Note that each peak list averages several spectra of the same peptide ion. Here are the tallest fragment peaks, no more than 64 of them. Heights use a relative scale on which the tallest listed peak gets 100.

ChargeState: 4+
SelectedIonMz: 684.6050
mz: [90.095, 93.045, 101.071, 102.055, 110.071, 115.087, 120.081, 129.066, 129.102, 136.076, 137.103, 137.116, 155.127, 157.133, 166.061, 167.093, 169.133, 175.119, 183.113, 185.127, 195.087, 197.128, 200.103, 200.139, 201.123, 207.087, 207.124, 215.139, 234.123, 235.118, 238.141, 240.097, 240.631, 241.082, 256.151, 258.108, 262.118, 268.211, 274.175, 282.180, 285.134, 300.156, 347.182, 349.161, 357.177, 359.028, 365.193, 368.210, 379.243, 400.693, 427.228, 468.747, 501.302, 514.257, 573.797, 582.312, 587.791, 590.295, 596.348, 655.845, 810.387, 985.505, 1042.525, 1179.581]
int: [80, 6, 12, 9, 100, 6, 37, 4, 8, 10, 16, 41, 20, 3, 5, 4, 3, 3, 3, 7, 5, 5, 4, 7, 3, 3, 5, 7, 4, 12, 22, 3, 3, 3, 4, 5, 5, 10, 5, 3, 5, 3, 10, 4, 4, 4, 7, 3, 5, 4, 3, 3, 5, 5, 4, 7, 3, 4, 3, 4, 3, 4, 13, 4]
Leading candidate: K(+8.01)HNLPHNSLNFVFHGGSGSTAQEIK(+8.01)
Confidence: 0.99
Mods: a heavy SILAC label on K1 and a heavy SILAC label on K25 | Elemental formula: C108[13C]12H183N33[15N]4O36 | Organism: Escherichia coli
Marked peaks:
- imm(Q), 101.071
- imm(E), 102.055
- imm(H), 110.071
- imm(F), 120.081
- y1-H2O, 137.116
- y1, 155.127
- y2, 268.211
- b2, 274.175
- internal PHN, 349.161
- internal HNL, 365.193
- b6^2, 368.210
- y3-H2O, 379.243
- b8^2, 468.747
- b4, 501.302
- b10-NH3^2, 573.797
- b10^2, 582.312
- y12^2, 590.295
- y5, 596.348
- b11^2, 655.845
- y10, 985.505
- y11, 1042.525
- y12, 1179.581

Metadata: Derived from Escherichia coli. The peptide ions were fragmented by HCD.